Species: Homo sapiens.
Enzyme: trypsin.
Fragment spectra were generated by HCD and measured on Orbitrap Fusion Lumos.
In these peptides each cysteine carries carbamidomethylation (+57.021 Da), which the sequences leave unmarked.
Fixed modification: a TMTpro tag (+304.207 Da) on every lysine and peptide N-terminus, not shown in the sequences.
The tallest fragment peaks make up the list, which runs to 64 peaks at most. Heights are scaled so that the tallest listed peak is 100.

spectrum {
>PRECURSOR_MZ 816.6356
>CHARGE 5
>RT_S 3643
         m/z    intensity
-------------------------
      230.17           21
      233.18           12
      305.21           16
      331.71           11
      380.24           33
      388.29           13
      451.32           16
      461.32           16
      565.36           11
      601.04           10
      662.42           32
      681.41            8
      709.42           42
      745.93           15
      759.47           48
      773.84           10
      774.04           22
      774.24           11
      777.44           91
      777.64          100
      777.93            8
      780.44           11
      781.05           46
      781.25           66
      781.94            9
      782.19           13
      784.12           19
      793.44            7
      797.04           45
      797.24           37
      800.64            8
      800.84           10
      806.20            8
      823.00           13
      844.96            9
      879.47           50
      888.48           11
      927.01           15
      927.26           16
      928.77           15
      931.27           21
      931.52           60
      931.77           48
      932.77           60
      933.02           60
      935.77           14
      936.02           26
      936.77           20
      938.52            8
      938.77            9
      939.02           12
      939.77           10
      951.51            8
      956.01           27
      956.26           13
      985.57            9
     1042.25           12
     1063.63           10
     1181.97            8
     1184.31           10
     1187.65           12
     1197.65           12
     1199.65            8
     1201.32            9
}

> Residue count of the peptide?
Number of residues: 23.

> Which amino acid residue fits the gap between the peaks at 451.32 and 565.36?
Observed difference: 114.04. Matching residue: asparagine (N). Residue mass: 114.04.

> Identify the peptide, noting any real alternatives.
1. RPNKQEES(ph)ES(ph)PVERPLKENPPNK | 0.99

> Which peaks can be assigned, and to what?
305.21 -> cleaved tag, 331.71 -> y3++, 380.24 -> y4++, 451.32 -> y1, 461.32 -> b1, 565.36 -> y2, 601.04 -> y10+++, 662.42 -> y3, 681.41 -> b6++, 709.42 -> y13+++, 745.93 -> b7++, 759.47 -> y4, 780.44 -> b8-H3PO4++, 797.04 -> precursor-H3PO4^5, 797.24 -> precursor-H3PO4^5 isotope, 823.00 -> y9++, 844.96 -> b9-H3PO4++, 1063.63 -> y13++

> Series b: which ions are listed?
b1, b6 and b7.

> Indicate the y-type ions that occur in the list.
y1, y2, y3, y4, y9, y10 and y13.

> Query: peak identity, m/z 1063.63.
Peak at m/z 1063.63, assigned y13++: the last 13 residues (PVERPLKENPPNK), charge 2+.

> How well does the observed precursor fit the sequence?
With a calculated m/z of 816.6352, the error comes to +0.5 ppm.